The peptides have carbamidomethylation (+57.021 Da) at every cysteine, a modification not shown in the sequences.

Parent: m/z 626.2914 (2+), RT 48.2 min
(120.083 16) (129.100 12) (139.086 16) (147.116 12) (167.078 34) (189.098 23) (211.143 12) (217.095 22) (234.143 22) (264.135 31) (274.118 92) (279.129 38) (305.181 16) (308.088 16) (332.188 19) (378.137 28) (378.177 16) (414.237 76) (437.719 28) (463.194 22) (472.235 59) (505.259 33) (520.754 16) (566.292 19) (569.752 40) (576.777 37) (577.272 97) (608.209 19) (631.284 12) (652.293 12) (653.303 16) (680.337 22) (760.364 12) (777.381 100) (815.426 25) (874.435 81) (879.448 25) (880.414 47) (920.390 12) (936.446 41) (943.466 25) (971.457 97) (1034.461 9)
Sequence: IPS(+79.97)PPNSFNAK
Probability: 0.99
Modified residues: phosphorylation on S3
Elemental formula: C53H83N14O19P
Monoisotopic mass: 1250.5697 Da
Precursor mass error: -1.1 ppm
Explained intensity: 42%
Neutral mass: 1250.568 Da
Peak assignments:
m/z 120.083: imm(F)
m/z 129.100: y1-H2O
m/z 147.116: y1
m/z 211.143: b2
m/z 332.188: y3
m/z 378.137: b3
m/z 437.719: y8²⁺
m/z 463.194: int(NSFN)
m/z 472.235: y9-H3PO4²⁺
m/z 520.754: y10-H3PO4²⁺
m/z 566.292: y5
m/z 569.752: y10²⁺
m/z 631.284: int(PNSFNA)
m/z 680.337: y6
m/z 760.364: y7-NH3
m/z 777.381: y7
m/z 874.435: y8
m/z 920.390: b8
m/z 936.446: b9-H3PO4
m/z 943.466: y9-H3PO4

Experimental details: Sample from Arabidopsis thaliana. Digestion enzyme: trypsin. Instrument: TripleTOF 5600.